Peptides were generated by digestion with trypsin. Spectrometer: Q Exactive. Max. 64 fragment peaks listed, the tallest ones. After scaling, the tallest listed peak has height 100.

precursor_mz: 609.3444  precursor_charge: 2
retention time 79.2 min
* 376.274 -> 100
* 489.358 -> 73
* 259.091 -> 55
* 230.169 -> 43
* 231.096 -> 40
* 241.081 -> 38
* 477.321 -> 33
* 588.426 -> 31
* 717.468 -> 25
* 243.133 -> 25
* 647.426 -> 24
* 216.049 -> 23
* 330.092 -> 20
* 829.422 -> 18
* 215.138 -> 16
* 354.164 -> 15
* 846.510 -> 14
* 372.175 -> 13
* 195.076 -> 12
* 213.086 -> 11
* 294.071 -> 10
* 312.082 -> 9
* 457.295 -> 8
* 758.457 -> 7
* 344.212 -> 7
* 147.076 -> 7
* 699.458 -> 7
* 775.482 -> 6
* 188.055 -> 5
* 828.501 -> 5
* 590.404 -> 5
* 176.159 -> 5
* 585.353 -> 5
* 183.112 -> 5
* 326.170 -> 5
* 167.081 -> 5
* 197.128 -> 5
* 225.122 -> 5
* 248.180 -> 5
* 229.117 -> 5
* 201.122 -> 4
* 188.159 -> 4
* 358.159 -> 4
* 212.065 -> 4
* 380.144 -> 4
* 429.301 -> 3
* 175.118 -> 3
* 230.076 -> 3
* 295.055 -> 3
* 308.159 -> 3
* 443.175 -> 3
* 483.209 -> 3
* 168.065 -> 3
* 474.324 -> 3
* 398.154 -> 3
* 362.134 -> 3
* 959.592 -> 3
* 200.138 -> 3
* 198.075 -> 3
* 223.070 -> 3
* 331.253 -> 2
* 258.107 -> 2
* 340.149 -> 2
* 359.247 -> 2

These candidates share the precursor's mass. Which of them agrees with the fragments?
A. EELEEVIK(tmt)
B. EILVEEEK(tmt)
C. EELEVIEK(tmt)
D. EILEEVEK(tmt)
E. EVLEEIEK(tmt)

A.

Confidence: 0.99
What each peak is: 201.122 is int EV-CO | 215.138 is int EL-CO | 225.122 is int EL-H2O | 229.117 is int EV | 230.169 is intact tag | 231.096 is a2 | 241.081 is b2-H2O | 243.133 is int EL | 259.091 is b2 | 340.149 is int EEV-H2O | 354.164 is b3-H2O | 358.159 is int EEV | 359.247 is y1-NH3 | 372.175 is b3 | 376.274 is y1 | 483.209 is b4-H2O | 489.358 is y2 | 588.426 is y3 | 699.458 is y4-H2O | 717.468 is y4 | 828.501 is y5-H2O | 846.510 is y5 | 959.592 is y6